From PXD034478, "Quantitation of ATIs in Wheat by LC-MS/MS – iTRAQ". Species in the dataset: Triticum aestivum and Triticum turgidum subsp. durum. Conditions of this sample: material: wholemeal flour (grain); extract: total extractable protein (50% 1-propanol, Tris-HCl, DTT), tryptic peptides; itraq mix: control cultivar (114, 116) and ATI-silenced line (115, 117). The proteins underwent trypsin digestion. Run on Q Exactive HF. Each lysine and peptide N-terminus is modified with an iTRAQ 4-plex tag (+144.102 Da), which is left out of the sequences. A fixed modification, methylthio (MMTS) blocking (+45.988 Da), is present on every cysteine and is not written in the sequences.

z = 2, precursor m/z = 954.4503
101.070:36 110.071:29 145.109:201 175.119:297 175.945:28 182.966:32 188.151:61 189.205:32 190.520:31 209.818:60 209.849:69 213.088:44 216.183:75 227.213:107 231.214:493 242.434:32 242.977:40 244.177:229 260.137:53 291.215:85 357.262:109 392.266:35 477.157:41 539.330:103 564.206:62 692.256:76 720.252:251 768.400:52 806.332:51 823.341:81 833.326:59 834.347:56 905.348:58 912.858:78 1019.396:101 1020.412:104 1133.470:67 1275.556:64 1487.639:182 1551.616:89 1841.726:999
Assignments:
* 291.215 = y1
* 392.266 = y2
* 539.330 = y3
* 768.400 = y6
* 244.177 = b1
* 357.262 = b2
* 1275.556 = y10-CH4SO
* 1487.639 = y12-CH4SO
* 216.183 = a1
* 101.070 = Imm-Q
* 145.109 = cleaved tag
Top candidate: VIPDFM[+15.9949]CQGGDFTK, 90%
Bond coverage: 6 of 13
Protein: Peptidyl-prolyl cis-trans isomerase (TRITD_6Bv1G023750, A0A9R1B7B5)
Organism: Triticum turgidum
Observed mass: 1906.886 Da